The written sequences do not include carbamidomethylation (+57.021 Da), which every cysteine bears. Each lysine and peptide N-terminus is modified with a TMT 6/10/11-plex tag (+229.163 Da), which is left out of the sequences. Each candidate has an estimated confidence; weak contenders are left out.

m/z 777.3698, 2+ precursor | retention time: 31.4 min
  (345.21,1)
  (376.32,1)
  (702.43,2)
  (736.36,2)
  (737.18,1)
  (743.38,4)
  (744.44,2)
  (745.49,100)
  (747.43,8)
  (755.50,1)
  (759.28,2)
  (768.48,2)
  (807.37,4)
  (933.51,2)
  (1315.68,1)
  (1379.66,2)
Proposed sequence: DM(+15.99)EADQTTLER, probability 0.90
Chemical formula: C59[13C]4H105N16[15N]O26S
Bonds covered: 4 of 10
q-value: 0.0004
From protein: ATP-binding cassette sub-family C member 9 (Abcc9, P70170)
Fragment matches:
  747.43 y6
  933.51 y8
  345.21 b1
  807.37 b5
  1379.66 b10

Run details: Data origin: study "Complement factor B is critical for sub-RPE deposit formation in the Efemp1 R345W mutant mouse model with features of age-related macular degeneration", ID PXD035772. Sampled organism(s): Mus musculus. Proteolysis: trypsin. Spectra were recorded on Orbitrap Fusion Lumos using CID fragmentation. Low-resolution MS/MS; allow 0.5 m/z on fragment masses.